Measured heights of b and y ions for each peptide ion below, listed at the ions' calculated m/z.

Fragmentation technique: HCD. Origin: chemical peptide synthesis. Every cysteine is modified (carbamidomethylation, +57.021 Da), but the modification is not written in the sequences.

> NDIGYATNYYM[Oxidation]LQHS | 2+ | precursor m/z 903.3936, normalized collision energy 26
peak 1576.710 / 3 y_13
peak 1463.626 / 69 y_12
peak 1406.604 / 19 y_11
peak 1243.541 / 75 y_10
peak 1172.504 / 68 y_9
peak 1071.456 / 37 y_8
peak 1012.437 / 6 b_9
peak 957.413 / 29 y_7
peak 849.374 / 3 b_8
peak 794.350 / 36 y_6
peak 788.859 / 17 y_13++
peak 735.331 / 5 b_7
peak 732.317 / 6 y_12++
peak 703.806 / 3 y_11++
peak 634.283 / 14 b_6
peak 631.287 / 24 y_5
peak 622.274 / 2 y_10++
peak 586.756 / 3 y_9++
peak 563.246 / 19 b_5
peak 484.251 / 18 y_4
peak 400.183 / 48 b_4
peak 371.167 / 8 y_3
peak 343.161 / 78 b_3
peak 243.109 / 24 y_2
peak 230.077 / 100 b_2

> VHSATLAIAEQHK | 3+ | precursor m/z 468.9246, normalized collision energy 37
peak 796.431 / 21 y_7
peak 793.457 / 2 b_8
peak 725.394 / 30 y_6
peak 680.373 / 31 b_7
peak 629.831 / 7 b_12++
peak 612.310 / 100 y_5
peak 609.336 / 39 b_6
peak 541.273 / 23 y_4
peak 496.251 / 32 b_5
peak 412.230 / 14 y_3
peak 395.204 / 26 b_4
peak 363.201 / 4 y_6++
peak 324.167 / 13 b_3
peak 306.659 / 10 y_5++
peak 284.172 / 62 y_2
peak 237.135 / 66 b_2
peak 147.113 / 14 y_1

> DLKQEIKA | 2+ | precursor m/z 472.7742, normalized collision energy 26
peak 727.398 / 60 b_6
peak 716.430 / 45 y_6
peak 614.314 / 44 b_5
peak 588.335 / 32 y_5
peak 485.272 / 7 b_4
peak 460.277 / 6 y_4
peak 428.250 / 11 b_7++
peak 415.261 / 100 y_7++
peak 358.719 / 50 y_6++
peak 357.213 / 3 b_3
peak 331.234 / 28 y_3
peak 229.118 / 14 b_2
peak 218.150 / 52 y_2

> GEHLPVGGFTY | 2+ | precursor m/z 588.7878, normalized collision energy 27
peak 995.495 / 24 b_10
peak 894.447 / 67 b_9
peak 853.445 / 2 y_8
peak 747.378 / 28 b_8
peak 740.361 / 6 y_7
peak 690.357 / 8 b_7
peak 633.336 / 20 b_6
peak 544.240 / 3 y_5
peak 534.267 / 4 b_5
peak 498.251 / 39 b_10++
peak 447.727 / 14 b_9++
peak 437.214 / 60 b_4
peak 430.197 / 3 y_3
peak 374.193 / 4 b_8++
peak 324.130 / 32 b_3
peak 283.129 / 100 y_2
peak 182.081 / 70 y_1

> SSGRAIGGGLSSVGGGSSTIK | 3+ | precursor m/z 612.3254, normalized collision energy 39
peak 1030.528 / 9 b_12
peak 979.505 / 6 y_11
peak 943.496 / 8 b_11
peak 892.473 / 9 y_10
peak 874.469 / 1 y_20++
peak 856.464 / 20 b_10
peak 805.441 / 13 y_9
peak 743.379 / 86 b_9
peak 706.373 / 100 y_8
peak 686.358 / 10 b_8
peak 649.352 / 21 y_7
peak 629.337 / 5 b_7
peak 592.330 / 8 y_6
peak 572.315 / 12 b_6
peak 535.309 / 5 y_5
peak 472.251 / 3 b_11++
peak 459.231 / 7 b_5
peak 448.277 / 9 y_4
peak 428.735 / 3 b_10++
peak 388.194 / 6 b_4
peak 372.193 / 7 b_9++
peak 361.245 / 11 y_3
peak 260.197 / 12 y_2
peak 175.071 / 7 b_2
peak 147.113 / 14 y_1